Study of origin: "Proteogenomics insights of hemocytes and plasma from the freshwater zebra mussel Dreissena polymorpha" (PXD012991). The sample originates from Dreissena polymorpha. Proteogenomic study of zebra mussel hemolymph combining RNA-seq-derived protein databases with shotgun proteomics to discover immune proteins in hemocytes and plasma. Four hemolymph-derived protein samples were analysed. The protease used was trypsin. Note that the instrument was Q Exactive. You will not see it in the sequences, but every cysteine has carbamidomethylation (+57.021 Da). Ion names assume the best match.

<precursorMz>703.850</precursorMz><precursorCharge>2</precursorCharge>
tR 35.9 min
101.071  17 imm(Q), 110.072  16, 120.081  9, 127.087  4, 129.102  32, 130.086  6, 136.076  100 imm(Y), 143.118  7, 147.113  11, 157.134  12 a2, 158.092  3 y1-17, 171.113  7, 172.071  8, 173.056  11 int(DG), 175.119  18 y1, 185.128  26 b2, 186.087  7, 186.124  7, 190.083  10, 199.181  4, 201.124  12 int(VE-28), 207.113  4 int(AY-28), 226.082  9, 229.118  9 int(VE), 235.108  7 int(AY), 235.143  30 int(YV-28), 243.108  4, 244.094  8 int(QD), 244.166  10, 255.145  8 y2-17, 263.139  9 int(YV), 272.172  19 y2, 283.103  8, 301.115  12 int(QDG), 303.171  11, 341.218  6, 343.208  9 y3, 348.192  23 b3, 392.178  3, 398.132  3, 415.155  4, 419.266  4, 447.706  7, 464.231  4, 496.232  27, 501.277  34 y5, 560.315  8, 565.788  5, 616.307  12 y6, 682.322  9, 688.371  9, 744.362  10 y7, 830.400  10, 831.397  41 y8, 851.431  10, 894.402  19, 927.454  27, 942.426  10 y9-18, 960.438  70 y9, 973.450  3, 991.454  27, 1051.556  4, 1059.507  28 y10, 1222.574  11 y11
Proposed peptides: {"LAYVESQDGTAPR": "confident, 99%"}
Modifications: none | Calculated monoisotopic mass: 1405.6838 Da | Residues the ladder does not order: L1-A2, G9-T10